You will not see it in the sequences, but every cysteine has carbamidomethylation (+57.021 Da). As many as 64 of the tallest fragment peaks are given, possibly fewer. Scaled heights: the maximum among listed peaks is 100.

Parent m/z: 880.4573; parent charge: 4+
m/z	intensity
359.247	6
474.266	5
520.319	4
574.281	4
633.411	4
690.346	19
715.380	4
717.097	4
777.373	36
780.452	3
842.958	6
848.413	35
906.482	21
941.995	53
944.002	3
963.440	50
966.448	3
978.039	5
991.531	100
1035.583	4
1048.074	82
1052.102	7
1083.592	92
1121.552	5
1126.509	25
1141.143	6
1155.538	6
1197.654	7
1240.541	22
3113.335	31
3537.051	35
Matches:
1) ILGVHIM[+15.9949]APNAGELIHEAVLAINYDASSEDIAR, high, 85%
2) ILGVHIMSPNAGELIHEAVLAINYDASSEDIAR, very low, 10%
Another sequence also explains some of the peaks.
Mass error: +3.6 ppm
Share of listed intensity explained: 81%
Bond coverage: 16 of 32
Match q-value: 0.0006
Residues whose order the peaks leave open: I1-H5, A8-E17, S28-E29, I31-R33
Annotation (first sequence):
991.53: b19++
1083.59: b21++
1048.07: b20++
942.00: b18++
963.44: y9
777.37: y7
848.41: y8
1126.51: y10
1240.54: y11
906.48: b17++
690.35: y6
359.25: y3
474.27: y4
520.32: b5
633.41: b6
780.45: b7

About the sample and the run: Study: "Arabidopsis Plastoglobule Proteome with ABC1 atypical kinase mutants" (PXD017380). In terms of species, the sample is from Arabidopsis thaliana. Sample details: strain: Col-0; time: 2.5 weeks growth; medium: soil, 16 hour photoperiod. Proteolytic enzyme: trypsin. Analysis was carried out on Q Exactive.